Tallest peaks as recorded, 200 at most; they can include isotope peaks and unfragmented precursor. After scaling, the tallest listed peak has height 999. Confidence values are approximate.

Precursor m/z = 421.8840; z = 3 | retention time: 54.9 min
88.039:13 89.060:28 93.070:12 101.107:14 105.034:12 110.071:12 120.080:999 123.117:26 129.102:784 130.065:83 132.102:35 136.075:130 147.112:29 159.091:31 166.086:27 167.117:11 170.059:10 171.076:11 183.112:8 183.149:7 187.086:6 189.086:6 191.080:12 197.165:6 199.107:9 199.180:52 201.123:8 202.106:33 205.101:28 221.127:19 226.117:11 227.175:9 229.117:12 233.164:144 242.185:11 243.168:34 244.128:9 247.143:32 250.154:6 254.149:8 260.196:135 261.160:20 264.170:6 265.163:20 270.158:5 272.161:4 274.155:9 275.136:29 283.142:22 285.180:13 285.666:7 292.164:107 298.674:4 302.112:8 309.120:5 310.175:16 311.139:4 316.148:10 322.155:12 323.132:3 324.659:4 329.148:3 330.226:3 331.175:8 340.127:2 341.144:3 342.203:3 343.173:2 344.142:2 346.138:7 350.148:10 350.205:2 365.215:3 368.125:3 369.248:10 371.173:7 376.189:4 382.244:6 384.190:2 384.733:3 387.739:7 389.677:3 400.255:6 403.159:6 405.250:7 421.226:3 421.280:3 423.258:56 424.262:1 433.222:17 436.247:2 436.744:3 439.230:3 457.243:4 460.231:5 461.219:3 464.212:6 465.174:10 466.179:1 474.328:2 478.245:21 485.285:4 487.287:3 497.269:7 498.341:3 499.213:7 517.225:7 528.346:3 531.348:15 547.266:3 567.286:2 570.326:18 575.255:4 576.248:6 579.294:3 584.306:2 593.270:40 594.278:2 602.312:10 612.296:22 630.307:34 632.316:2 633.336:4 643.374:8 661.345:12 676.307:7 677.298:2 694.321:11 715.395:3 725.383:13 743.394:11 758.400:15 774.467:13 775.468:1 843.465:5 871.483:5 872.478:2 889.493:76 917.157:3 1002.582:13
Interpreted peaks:
imm(D): 88.039
a1: 101.107
imm(F): 120.080
y1: 132.102
imm(Y): 136.075
imm(W): 159.091
y2-H2O: 242.185
y2-NH3: 243.168
y2: 260.196
a2: 264.170
b2-H2O: 274.155
b2-NH3: 275.136
internal-FY-CO: 283.142
y4^2: 285.666
b2: 292.164
internal-WD: 302.112
internal-FY: 311.139
internal-YW-CO: 322.155
internal-YW: 350.148
internal-WDT: 403.159
y3-H2O: 405.250
internal-FYK: 439.230
b3-H2O: 460.231
b3-NH3: 461.219
internal-YWD: 465.174
internal-YWD M+1: 466.179
b3: 478.245
y4: 570.326
b4-H2O: 575.255
b4-NH3: 576.248
b4: 593.270
b4 M+1: 594.278
b5-H2O: 676.307
b5: 694.321
Shortlist:
1) KYWDTFYKI [99%]
Chemical formula: C64H86N12O15
Calculated monoisotopic mass: 1262.6336 Da
Precursor mass error: -2.7 ppm
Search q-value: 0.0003
From protein: tRNA N(3)-cytidine methyltransferase METTL8, mitochondrial (METTL8, Q9H825)
Organism: Homo sapiens

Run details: Source species: Homo sapiens. No protease step here; the peptides were measured undigested. Measured on Q Exactive.